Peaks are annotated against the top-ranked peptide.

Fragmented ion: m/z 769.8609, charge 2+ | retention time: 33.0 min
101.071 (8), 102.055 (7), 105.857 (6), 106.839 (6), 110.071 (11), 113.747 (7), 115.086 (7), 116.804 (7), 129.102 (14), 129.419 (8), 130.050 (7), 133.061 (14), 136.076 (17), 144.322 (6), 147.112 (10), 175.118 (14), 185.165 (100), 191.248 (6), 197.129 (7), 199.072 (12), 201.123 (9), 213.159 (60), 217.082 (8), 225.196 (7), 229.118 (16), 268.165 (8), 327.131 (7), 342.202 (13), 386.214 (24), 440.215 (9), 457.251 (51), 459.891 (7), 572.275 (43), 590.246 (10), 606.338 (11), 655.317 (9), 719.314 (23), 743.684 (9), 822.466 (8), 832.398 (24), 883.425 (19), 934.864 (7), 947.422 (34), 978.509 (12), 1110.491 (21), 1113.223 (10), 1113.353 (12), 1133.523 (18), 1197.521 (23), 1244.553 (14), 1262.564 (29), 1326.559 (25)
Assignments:
102.055  imm. E
136.076  imm. Y
175.118  y1
185.165  a2
199.072  internal-ES-H2O
201.123  internal-VE-CO
213.159  b2
217.082  internal-ES
229.118  internal-VE
342.202  b3
386.214  y4
457.251  y5
572.275  y6
655.317  y7-CH4SO
719.314  y7
832.398  y8
883.425  y9-CH4SO
947.422  y9
1110.491  y10
1133.523  y11-CH4SO
1197.521  y11
1262.564  y12-CH4SO
1326.559  y12
ID: IVESYDLM(ox)N(deam)AGGPR (0.99)
Modifications: oxidation on M8 and deamidation on N9; Monoisotopic mass: 1537.7083 Da; Matched intensity: 70%; Bond coverage: 10 of 13; From protein: 3-oxoacyl-[acyl-carrier-protein] synthase 1 (kasA, P9WQD9); Organism: Mycobacterium tuberculosis; Measured neutral mass: 1537.707 Da; Order not shown by the fragments: I1-V2, G11-P13

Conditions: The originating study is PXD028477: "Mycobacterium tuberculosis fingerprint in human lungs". The study covers Homo sapiens and Mycobacterium tuberculosis H37Rv. Recorded for this sample: material: exhaled breath condensate; extract: total protein, trypsin digest. The protease used was trypsin. Run on Q Exactive HF-X.